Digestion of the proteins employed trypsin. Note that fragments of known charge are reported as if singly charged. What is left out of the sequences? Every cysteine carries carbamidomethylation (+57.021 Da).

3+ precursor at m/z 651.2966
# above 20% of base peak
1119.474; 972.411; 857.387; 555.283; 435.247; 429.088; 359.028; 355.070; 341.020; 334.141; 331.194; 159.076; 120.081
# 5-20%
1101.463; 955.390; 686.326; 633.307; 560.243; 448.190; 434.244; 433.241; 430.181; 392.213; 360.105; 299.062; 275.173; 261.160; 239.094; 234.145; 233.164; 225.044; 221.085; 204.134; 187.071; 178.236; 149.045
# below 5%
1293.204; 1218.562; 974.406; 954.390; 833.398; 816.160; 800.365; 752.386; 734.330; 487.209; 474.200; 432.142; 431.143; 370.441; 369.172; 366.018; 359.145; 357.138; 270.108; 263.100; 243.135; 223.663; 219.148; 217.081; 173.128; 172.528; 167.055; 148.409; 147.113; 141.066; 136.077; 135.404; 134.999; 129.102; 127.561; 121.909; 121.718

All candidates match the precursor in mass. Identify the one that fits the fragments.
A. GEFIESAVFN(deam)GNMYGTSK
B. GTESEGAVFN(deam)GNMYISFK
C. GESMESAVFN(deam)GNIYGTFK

A - GEFIESAVFN(deam)GNMYGTSK. Per candidate, the matched b and y ions number 15 for A, 2 for B and 2 for C.

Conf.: 99%
Fragment annotation:
- 120.08: Imm-F
- 129.10: y1-H2O
- 136.08: Imm-Y
- 147.11: y1
- 159.08: a2
- 187.07: b2
- 217.08: internal-ES
- 233.16: internal-FI-CO
- 234.15: y2
- 243.14: internal-IE
- 261.16: internal-FI
- 334.14: b3
- 392.21: y4
- 555.28: y5
- 560.24: y10++
- 686.33: y6
- 734.33: b7
- 800.37: y7
- 833.40: b8
- 857.39: y8
- 954.39: y9-H2O
- 955.39: y9-NH3
- 972.41: y9
- 1101.46: y10-H2O
- 1119.47: y10
- 1218.56: y11